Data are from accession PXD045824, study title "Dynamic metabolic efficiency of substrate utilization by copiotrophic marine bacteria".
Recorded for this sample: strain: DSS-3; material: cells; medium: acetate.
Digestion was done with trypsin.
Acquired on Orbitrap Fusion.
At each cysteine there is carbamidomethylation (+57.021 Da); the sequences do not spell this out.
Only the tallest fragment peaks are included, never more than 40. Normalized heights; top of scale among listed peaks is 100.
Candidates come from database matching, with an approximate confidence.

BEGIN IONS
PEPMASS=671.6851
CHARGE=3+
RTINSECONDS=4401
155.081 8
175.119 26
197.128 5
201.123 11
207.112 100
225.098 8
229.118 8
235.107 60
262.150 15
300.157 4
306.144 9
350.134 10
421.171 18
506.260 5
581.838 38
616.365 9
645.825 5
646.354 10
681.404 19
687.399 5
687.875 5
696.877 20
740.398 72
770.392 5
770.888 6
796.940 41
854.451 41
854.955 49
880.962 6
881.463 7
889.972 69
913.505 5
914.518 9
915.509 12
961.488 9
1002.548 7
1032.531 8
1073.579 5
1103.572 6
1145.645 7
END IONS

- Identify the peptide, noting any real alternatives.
  AYADISTEPVREPGPGVVR (very high, 99%)

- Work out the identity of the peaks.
  175.119 -> y1+; 681.404 -> y7+; 581.838 -> y11++; 646.354 -> y12++; 696.877 -> y13++; 740.398 -> y14++; 796.940 -> y15++; 854.451 -> y16++; 889.972 -> y17++; 235.107 -> b2+; 306.144 -> b3+; 421.171 -> b4+; 1145.645 -> y11-NH3+; 687.875 -> y13-H2O++; 880.962 -> y17-H2O++; 881.463 -> y17-NH3++; 207.112 -> a2+; 155.081 -> int(PG); 197.128 -> int(PV); 201.123 -> int(IS); 229.118 -> int(DI); 300.157 -> int(ADI); 350.134 -> int(YAD); 854.955 -> y16++ 13C

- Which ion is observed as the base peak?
  What appears at m/z 207.112 is a2+, namely the first 2 residues (AY), charge 1+, minus CO.

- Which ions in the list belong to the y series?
  y1, y7, y11, y12, y13, y14, y15, y16 and y17.